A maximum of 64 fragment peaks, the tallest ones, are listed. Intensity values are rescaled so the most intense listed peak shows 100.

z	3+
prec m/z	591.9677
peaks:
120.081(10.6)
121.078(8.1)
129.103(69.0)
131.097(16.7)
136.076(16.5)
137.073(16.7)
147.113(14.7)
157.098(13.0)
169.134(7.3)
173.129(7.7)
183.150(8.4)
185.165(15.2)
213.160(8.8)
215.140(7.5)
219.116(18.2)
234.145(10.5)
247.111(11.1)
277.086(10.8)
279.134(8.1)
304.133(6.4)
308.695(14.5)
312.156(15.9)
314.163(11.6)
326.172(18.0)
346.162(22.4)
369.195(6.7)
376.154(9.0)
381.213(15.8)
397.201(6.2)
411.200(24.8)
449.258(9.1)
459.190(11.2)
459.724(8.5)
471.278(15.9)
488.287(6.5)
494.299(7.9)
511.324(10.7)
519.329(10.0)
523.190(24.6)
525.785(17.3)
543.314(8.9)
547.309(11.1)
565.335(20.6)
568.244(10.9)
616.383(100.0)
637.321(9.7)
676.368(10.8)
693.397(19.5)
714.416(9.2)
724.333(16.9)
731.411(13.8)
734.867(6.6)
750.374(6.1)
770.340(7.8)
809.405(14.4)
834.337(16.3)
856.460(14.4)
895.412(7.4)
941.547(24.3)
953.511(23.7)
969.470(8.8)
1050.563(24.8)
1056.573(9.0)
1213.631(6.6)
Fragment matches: y1 at 147.113; y2 at 234.145; y3 at 381.213; y4 at 494.299; y5 at 565.335; y6 at 693.397; y7 at 856.460; y8 at 953.511; y9 at 1050.563; y9 2+ at 525.785; y10 at 1213.631; y13 2+ at 809.405; b2 at 157.098; b3 at 304.133; b6 at 724.333; b7 2+ at 411.200; b8 2+ at 459.724; y6-NH3 at 676.368; a2 at 129.103; int VM(ox)E at 376.154; int M(ox)EKY at 568.244; Imm-F at 120.081; Imm-Y at 136.076
Sequence: GVM(ox)EKYPPYQAIFSK
How sure: very strong
Modifications: oxidation on M3 | Formula: C83H124N18O23S | Monoisotopic mass: 1772.8807 Da | Mass error: +0.3 ppm | Cleavages seen: 12 of 14 | Observed mass: 1772.881 Da

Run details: Sample origin: Arabidopsis thaliana. Sample details: material: aerial parts; treatment: wind 4 m/s for 5 min; genotype: MKK2-TurboID transgenic. Acquired on Orbitrap Fusion Lumos.